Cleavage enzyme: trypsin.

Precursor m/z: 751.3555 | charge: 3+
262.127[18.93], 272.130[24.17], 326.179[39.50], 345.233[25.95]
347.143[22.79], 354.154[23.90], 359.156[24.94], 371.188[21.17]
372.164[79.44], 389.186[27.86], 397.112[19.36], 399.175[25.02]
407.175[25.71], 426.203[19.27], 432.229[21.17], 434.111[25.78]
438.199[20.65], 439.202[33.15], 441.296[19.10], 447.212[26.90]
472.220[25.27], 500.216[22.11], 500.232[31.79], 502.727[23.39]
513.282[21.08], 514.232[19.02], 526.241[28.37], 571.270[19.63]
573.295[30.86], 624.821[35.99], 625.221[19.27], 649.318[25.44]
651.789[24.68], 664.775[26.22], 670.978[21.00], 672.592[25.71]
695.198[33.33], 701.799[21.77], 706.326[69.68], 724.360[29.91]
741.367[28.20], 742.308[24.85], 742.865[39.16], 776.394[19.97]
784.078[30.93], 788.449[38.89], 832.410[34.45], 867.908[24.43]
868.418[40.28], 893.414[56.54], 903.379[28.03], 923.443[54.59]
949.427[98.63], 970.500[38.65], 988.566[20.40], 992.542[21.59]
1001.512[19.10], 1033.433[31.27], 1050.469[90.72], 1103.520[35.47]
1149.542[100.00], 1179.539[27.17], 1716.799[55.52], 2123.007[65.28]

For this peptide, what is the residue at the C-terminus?
Arginine (R)

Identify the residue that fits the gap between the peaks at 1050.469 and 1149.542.
Here the gap is 99.073, a match for valine (V) with its residue mass of 99.068.

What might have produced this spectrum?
{"ELM[+15.9949]QAGQETVVTGWGYHSSR": "very high, 99%"}

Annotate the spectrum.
{"y5": 649.318, "y6": 706.326, "y8": 949.427, "y9": 1050.469, "y10": 1149.542, "y11^2": 624.821, "y15^2": 832.410, "y16^2": 867.908, "y19": 2123.007, "b8": 903.379, "b10": 1103.520, "y7-NH3^2": 438.199, "y9-NH3": 1033.433, "y16-H2O": 1716.799, "y17-NH3^2": 923.443, "b3-H2O": 372.164, "b4-H2O": 500.216, "int. QET": 359.156, "int. LM[+15.9949]Q": 389.186, "int. WGY": 407.175}

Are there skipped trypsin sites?
None were missed.

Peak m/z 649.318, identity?
Peak m/z 649.318 -> y5: the last 5 residues (YHSSR), charge 1+.